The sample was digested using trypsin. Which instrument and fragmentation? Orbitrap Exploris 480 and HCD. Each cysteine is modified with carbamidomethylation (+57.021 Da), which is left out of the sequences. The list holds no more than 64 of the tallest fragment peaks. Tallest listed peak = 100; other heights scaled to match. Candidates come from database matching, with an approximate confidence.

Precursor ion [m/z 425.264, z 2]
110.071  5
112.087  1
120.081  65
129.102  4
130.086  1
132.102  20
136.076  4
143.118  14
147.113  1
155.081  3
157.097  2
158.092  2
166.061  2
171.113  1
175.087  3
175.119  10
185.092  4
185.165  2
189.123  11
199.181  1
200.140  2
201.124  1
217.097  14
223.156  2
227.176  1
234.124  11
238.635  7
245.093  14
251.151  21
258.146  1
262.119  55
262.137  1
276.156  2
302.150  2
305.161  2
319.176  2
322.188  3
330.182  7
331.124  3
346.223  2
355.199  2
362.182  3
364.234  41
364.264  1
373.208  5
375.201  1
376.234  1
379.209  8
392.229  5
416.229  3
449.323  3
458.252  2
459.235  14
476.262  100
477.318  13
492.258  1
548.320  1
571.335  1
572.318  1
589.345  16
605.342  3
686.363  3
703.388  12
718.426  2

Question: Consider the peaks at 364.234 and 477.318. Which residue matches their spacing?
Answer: The peaks are 113.084 apart, matching leucine or isoleucine (L/I) with residue mass 113.084.

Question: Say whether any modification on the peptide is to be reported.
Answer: No, there is none to report.

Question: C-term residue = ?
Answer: Residue: leucine or isoleucine (L/I).

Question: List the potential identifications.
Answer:
1. LHLIPSGI (near certain)

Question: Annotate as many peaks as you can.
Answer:
364.234	b3
251.151	b2
132.102	y1
477.318	b4
189.123	y2
373.208	y4
110.071	immonium H
449.323	a4
276.156	y3
346.223	b3-H2O
223.156	a2
718.426	b7
355.199	y4-H2O
171.113	y2-H2O
258.146	y3-H2O